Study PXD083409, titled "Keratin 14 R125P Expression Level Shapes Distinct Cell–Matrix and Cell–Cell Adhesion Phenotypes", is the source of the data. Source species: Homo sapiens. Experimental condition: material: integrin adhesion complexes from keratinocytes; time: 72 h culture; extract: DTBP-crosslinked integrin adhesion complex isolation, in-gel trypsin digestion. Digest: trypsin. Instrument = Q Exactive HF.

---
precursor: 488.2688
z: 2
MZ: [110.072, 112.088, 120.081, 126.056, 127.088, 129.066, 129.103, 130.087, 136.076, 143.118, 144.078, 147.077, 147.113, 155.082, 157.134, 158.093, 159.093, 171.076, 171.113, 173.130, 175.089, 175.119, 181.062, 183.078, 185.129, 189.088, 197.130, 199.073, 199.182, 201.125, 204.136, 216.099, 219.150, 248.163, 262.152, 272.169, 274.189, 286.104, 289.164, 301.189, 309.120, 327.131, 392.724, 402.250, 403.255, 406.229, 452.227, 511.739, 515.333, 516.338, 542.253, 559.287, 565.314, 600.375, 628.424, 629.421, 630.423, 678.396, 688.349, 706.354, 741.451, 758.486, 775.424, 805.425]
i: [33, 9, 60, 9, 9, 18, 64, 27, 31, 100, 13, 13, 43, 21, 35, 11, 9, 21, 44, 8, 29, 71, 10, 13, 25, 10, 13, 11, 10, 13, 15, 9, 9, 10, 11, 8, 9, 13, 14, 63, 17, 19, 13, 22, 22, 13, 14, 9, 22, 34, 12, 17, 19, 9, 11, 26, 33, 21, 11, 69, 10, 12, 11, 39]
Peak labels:
m/z 147.113: y(1)
m/z 248.163: y(2)
m/z 406.229: y(4)
m/z 559.287: y(5)
m/z 706.354: y(6)
m/z 805.425: y(7)
m/z 171.113: b(2)
m/z 129.103: y(1)-H2O
m/z 130.087: y(1)-NH3
m/z 542.253: y(5)-NH3
m/z 688.349: y(6)-H2O
m/z 143.118: a(2)
m/z 110.072: imm. H
m/z 120.081: imm. F
Assignment: GLVFH(ox)TGTK, probability 90%
Mods: oxidation on H5
Explained intensity: 38%
Bonds covered: 6 of 8
Protein's organism: Homo sapiens
Observed mass: 974.523 Da
Residues whose order the peaks leave open: G1-L2, T6-G7